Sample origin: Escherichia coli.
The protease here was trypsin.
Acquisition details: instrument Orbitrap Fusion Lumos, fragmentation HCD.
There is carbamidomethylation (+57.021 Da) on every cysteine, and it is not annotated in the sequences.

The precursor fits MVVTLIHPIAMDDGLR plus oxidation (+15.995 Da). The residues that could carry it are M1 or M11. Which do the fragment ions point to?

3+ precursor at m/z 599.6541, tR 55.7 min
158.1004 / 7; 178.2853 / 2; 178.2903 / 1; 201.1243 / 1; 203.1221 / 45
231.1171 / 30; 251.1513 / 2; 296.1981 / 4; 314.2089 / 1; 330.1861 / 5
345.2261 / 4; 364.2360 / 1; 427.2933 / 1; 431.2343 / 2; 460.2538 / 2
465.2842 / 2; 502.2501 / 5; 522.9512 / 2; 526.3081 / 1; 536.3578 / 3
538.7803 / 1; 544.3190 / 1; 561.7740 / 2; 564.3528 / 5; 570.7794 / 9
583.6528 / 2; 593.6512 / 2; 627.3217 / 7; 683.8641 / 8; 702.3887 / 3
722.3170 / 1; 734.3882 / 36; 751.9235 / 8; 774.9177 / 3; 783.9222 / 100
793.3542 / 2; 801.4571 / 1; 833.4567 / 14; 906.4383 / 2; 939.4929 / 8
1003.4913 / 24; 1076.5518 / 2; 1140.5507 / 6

Agreement with b(2) at 231.1171, y(13)^2 at 734.3882 and y(14)^2 at 783.9222 is found for M11 but not for M1. The modification resides on M11; written in full, MVVTLIHPIAM(+15.99)DDGLR.

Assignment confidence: confident
What each peak is: 345.2261 = y(3) +GLR, 460.2538 = y(4) +D, 722.3170 = y(6) +M(+15.99)D, 793.3542 = y(7) +A, 906.4383 = y(8) +I, 1003.4913 = y(9) +P, 502.2501 = y(9)^2, 1140.5507 = y(10) +H, 570.7794 = y(10)^2, 627.3217 = y(11)^2 +I, 683.8641 = y(12)^2 +L, 734.3882 = y(13)^2 +T, 783.9222 = y(14)^2 +V, 522.9512 = y(14)^3, 833.4567 = y(15)^2 +V, 231.1171 = b(2) +MV, 330.1861 = b(3) +V, 431.2343 = b(4) +T, 544.3190 = b(5) +L, 939.4929 = y(9)-CH4SO, 1076.5518 = y(10)-CH4SO, 538.7803 = y(10)-CH4SO^2, 561.7740 = y(10)-H2O^2, 702.3887 = y(13)-CH4SO^2, 751.9235 = y(14)-CH4SO^2, 774.9177 = y(14)-H2O^2, 801.4571 = y(15)-CH4SO^2, 526.3081 = b(5)-H2O, 203.1221 = a(2), 593.6512 = p-H2O^3, 201.1243 = internal VT, 251.1513 = internal IH, 296.1981 = internal VTL-H2O, 314.2089 = internal VTL, 364.2360 = internal LIH, 427.2933 = internal VTLI, 465.2842 = internal TLIH